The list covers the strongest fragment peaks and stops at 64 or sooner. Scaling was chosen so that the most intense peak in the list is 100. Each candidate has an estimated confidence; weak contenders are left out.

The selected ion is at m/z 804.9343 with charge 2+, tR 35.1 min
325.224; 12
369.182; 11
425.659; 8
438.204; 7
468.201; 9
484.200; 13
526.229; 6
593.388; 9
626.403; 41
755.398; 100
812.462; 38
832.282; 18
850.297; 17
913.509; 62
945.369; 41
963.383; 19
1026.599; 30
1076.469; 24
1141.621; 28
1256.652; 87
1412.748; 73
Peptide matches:
- VPGVDDLTGEPLIQR, 0.99
Mass error: +1.3 ppm
Intensity explained: 70%
Observed mass: 1607.854 Da
Peak identities:
325.224; 12 [none]
369.182; 11 [none]
425.659; 8 [none]
438.204; 7 [none]
468.201; 9 [none]
484.200; 13 [none]
526.229; 6 [none]
593.388; 9 [none]
626.403; 41 [y5]
755.398; 100 [y14++]
812.462; 38 [y7]
832.282; 18 [none]
850.297; 17 [none]
913.509; 62 [y8]
945.369; 41 [none]
963.383; 19 [none]
1026.599; 30 [y9]
1076.469; 24 [none]
1141.621; 28 [y10]
1256.652; 87 [y11]
1412.748; 73 [y13]

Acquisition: Origin (species): Arabidopsis thaliana. The sample: strain: Col-0; time: 2.5 weeks growth; medium: soil, 16 hour photoperiod. The proteins were cleaved with trypsin. Acquisition instrument: Q Exactive.